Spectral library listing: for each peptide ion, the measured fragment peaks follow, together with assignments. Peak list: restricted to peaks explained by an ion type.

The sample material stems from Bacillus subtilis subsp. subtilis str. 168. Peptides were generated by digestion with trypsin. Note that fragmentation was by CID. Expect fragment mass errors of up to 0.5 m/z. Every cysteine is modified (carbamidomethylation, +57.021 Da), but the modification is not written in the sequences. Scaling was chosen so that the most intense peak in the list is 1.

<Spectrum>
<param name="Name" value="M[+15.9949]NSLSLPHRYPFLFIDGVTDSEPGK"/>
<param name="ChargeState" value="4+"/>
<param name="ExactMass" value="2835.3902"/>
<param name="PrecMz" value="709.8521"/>
<Mz>1003.33 733.40 846.46 669.19 860.69 650.19 632.25 1052.87 787.23 974.83 889.57 301.18 734.38 832.59 890.55 517.36 367.27</Mz>
<ab>1.00 0.92 0.88 0.84 0.83 0.71 0.44 0.43 0.28 0.26 0.24 0.23 0.22 0.13 0.13 0.12 0.09</ab>
<assignment>"b17^2+" "y7" "b22^3+" "b17^3+" "b14^2+" "b16^3+" "y6" "b18^2+" "b13^2+" "b16^2+" "y9" "y3" "y7 13C" "y8" "y9 13C" "y5" "y7^2+"</assignment>
</Spectrum>
Probability correct: 98%